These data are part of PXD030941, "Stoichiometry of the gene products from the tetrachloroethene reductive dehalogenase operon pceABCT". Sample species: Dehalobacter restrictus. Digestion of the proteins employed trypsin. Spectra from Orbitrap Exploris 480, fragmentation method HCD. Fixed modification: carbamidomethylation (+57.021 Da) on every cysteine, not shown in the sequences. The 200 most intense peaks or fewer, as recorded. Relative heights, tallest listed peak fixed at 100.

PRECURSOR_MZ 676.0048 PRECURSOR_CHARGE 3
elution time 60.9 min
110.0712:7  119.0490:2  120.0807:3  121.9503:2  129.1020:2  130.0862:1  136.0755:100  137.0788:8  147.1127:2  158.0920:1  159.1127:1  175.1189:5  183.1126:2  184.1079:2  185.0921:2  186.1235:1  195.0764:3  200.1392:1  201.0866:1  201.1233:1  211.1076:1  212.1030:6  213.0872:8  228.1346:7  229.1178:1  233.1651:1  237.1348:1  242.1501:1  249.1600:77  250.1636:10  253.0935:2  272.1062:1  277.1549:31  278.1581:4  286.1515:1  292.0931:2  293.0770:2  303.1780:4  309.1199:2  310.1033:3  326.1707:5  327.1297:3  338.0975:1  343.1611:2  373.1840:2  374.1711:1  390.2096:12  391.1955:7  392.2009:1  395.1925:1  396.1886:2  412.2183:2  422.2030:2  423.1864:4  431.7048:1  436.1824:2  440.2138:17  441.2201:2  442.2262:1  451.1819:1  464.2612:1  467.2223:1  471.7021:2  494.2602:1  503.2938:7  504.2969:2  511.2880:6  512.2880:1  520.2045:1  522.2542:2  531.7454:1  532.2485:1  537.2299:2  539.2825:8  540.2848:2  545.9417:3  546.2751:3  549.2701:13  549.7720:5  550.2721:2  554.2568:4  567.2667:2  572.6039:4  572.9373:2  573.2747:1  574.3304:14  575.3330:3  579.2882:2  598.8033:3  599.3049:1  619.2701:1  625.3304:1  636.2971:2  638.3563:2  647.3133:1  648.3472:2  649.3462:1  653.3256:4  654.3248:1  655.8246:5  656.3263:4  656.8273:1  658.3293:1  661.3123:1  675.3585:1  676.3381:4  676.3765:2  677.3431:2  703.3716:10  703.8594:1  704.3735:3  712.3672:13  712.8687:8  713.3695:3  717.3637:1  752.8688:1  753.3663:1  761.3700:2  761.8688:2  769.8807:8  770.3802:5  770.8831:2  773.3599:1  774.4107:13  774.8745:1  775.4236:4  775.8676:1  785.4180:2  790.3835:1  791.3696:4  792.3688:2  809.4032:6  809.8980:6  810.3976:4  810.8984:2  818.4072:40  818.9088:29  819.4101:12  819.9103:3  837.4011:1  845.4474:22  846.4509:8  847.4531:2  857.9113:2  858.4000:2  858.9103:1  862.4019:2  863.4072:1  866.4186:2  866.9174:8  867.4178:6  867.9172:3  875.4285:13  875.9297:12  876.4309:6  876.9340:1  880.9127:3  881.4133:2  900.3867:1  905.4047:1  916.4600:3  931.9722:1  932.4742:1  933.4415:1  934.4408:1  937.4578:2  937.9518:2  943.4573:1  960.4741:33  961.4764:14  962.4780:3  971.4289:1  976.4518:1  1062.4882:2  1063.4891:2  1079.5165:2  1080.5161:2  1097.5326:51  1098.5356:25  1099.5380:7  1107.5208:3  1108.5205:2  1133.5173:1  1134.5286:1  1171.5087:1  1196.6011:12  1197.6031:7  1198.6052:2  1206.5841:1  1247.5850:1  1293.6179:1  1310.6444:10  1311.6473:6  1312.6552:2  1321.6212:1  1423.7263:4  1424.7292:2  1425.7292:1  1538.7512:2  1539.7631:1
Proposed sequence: YLNPDLNVHDAAEALSGAR (0.99)
Monoisotopic mass: 2024.9916 Da
Error: +0.5 ppm
Backbone bonds with an ion: 17 of 18
Organism: Dehalobacter restrictus
Observed mass: 2024.993 Da
Residues the ladder does not order: G17-A18
Peak annotations: 110.0712 -> imm H; 136.0755 -> imm Y; 137.0788 -> imm Y M+1; 158.0920 -> y(1)-NH3; 175.1189 -> y(1); 183.1126 -> internal-LS-H2O; 184.1079 -> internal-NP-CO; 185.0921 -> internal-PD-CO; 200.1392 -> internal-LN-CO; 201.0866 -> internal-AE; 201.1233 -> internal-LS; 212.1030 -> internal-NP; 213.0872 -> internal-PD; 228.1346 -> internal-LN; 229.1178 -> internal-DL; 237.1348 -> internal-VH; 249.1600 -> a(2); 250.1636 -> a(2) M+1; 253.0935 -> internal-HD; 277.1549 -> b(2); 278.1581 -> b(2) M+1; 286.1515 -> y(3)-NH3; 303.1780 -> y(3); 326.1707 -> internal-PDL; 327.1297 -> internal-NPD; 343.1611 -> internal-DLN; 373.1840 -> b(3)-H2O; 374.1711 -> b(3)-NH3; 390.2096 -> y(4); 391.1955 -> b(3); 392.2009 -> b(3) M+1; 440.2138 -> internal-LNPD; 441.2201 -> internal-LNPD M+1; 442.2262 -> internal-DLNV; 464.2612 -> internal-LNVH; 503.2938 -> y(5); 504.2969 -> y(5) M+1; 539.2825 -> internal-PDLNV; 540.2848 -> internal-PDLNV M+1; 545.9417 -> y(16)+++; 546.2751 -> y(16)+++ M+1; 549.2701 -> y(11)++; 549.7720 -> y(11)++ M+1; 550.2721 -> y(11)++ M+2; 574.3304 -> y(6); 575.3330 -> y(6) M+1; 598.8033 -> y(12)++; 599.3049 -> y(12)++ M+1; 647.3133 -> y(13)-NH3++; 655.8246 -> y(13)++; 656.3263 -> y(13)++ M+1; 656.8273 -> y(13)++ M+2; 676.3381 -> internal-PDLNVH; 677.3431 -> internal-PDLNVH M+1; 703.3716 -> y(7); 703.8594 -> y(14)-NH3++; 704.3735 -> y(7) M+1; 712.3672 -> y(14)++; 712.8687 -> y(14)++ M+1; 713.3695 -> y(14)++ M+2; 761.3700 -> y(15)-NH3++; 761.8688 -> y(15)-NH3++ M+1; 769.8807 -> y(15)++; 770.3802 -> y(15)++ M+1; 770.8831 -> y(15)++ M+2; 774.4107 -> y(8); 809.4032 -> y(16)-H2O++; 809.8980 -> y(16)-H2O++ M+1; 810.3976 -> y(16)-H2O++ M+2; 810.8984 -> y(16)-H2O++ M+3; 818.4072 -> y(16)++; 818.9088 -> y(16)++ M+1; 819.4101 -> y(16)++ M+2; 819.9103 -> y(16)++ M+3; 845.4474 -> y(9); 846.4509 -> y(9) M+1; 847.4531 -> y(9) M+2; 866.4186 -> y(17)-H2O++; 866.9174 -> y(17)-NH3++; 867.4178 -> y(17)-NH3++ M+1; 867.9172 -> y(17)-NH3++ M+2; 875.4285 -> y(17)++; 875.9297 -> y(17)++ M+1; 876.4309 -> y(17)++ M+2; 876.9340 -> y(17)++ M+3; 931.9722 -> y(18)++; 932.4742 -> y(18)++ M+1; 960.4741 -> y(10); 961.4764 -> y(10) M+1; 962.4780 -> y(10) M+2; 1079.5165 -> y(11)-H2O; 1080.5161 -> y(11)-H2O M+1; 1097.5326 -> y(11); 1098.5356 -> y(11) M+1; 1099.5380 -> y(11) M+2; 1196.6011 -> y(12); 1197.6031 -> y(12) M+1; 1198.6052 -> y(12) M+2; 1293.6179 -> y(13)-NH3; 1310.6444 -> y(13); 1311.6473 -> y(13) M+1; 1312.6552 -> y(13) M+2; 1423.7263 -> y(14); 1424.7292 -> y(14) M+1; 1425.7292 -> y(14) M+2; 1538.7512 -> y(15); 1539.7631 -> y(15) M+1
Probably mixed in: MSAM[Oxidation]MFSYLQK [z=2] - 147.1127 -> y(1); 785.4180 -> y(6); 916.4600 -> y(7); 1063.4891 -> y(8); 1134.5286 -> y(9)